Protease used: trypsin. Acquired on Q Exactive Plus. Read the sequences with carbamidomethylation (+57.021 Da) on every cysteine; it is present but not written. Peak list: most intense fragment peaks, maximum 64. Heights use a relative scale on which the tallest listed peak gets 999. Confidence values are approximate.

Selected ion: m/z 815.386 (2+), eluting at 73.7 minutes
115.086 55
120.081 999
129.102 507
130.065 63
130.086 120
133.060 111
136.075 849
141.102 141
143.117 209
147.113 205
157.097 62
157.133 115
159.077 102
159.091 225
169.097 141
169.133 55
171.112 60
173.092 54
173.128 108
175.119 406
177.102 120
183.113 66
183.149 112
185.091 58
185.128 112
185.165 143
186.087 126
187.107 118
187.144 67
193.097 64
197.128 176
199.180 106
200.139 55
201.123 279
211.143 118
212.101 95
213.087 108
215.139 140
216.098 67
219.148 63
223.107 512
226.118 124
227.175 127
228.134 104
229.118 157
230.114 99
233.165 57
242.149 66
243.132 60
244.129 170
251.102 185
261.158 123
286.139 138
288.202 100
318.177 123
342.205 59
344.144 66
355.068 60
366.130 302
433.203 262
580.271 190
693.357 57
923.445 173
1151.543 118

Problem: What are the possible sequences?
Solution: SYDLDITEIFDGNK, 0.99

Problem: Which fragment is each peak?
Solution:
imm(F): 120.081
y1-H2O: 129.102
y1-NH3: 130.086
imm(Y): 136.075
y1: 147.113
internal IT-CO: 187.144
internal IT-H2O: 197.128
internal DL-CO: 201.123
internal IT: 215.139
a2: 223.107
internal DL: 229.118
internal EI: 243.132
y2-NH3: 244.129
b2: 251.102
y2: 261.158
y3: 318.177
internal LDI: 342.205
internal DLD: 344.144
b3: 366.130
y4: 433.203
y5: 580.271
y6: 693.357
y8: 923.445

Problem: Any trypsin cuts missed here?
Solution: None present.

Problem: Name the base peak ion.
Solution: The ion at m/z 120.081 is imm(F), corresponding to the immonium ion of phenylalanine.

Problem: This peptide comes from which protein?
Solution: Carbonic anhydrase (CA, Q945G8), residues 54 to 67; it is shared, with other genes numbering 1.